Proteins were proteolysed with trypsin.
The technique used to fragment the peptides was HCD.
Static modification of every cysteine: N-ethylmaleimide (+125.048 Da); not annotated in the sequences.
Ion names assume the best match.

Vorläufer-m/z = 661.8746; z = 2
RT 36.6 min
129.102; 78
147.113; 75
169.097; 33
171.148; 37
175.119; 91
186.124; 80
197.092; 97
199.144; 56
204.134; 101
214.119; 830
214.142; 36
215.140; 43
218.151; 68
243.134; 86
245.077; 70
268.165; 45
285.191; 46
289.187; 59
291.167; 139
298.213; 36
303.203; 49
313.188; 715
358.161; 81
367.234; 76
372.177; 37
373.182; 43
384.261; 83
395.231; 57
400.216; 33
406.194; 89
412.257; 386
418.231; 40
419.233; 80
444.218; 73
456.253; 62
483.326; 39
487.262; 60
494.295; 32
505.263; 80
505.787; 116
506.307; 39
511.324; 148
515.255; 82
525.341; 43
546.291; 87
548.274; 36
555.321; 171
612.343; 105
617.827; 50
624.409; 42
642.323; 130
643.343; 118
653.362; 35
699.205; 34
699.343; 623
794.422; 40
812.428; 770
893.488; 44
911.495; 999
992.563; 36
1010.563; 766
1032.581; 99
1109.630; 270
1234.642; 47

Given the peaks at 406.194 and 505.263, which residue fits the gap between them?
Between the peaks lies a gap of 99.069, matching valine (V), for which the residue mass is 99.068.

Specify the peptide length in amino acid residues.
It contains 13 residues.

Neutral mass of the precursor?
M = (m/z − 1.00728) × 2 = 1321.735 Da.

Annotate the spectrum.
147.11  y1
204.13  y2
291.17  y3
406.19  y4
505.26  y5
642.32  y6
699.34  y7
812.43  y8
911.50  y9
456.25  y9^2
1010.56  y10
505.79  y10^2
1109.63  y11
555.32  y11^2
612.34  y12^2
214.12  b2
313.19  b3
412.26  b4
511.32  b5
624.41  b6
1032.58  b10
129.10  y1-H2O
794.42  y8-H2O
893.49  y9-H2O
992.56  y10-H2O
197.09  b2-NH3
395.23  b4-NH3
494.30  b5-NH3
186.12  a2
285.19  a3
384.26  a4
653.36  parent-NH3^2
171.15  int VV-CO
199.14  int VV
298.21  int VVV

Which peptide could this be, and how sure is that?
VNVVVIGHVDSGK (confidence 99%)

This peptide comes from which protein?
Elongation factor 1-alpha (Rt10032_c19g6138, A0A511KP50, Rhodotorula toruloides), residues 8 to 20; the same sequence is also encoded elsewhere (other genes: 3).

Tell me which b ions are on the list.
b2, b3, b4, b5, b6 and b10.

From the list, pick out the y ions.
y1, y2, y3, y4, y5, y6, y7, y8, y9, y10, y11 and y12.

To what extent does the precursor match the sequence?
The deviation from the calculated m/z of 661.8750 is -0.6 ppm.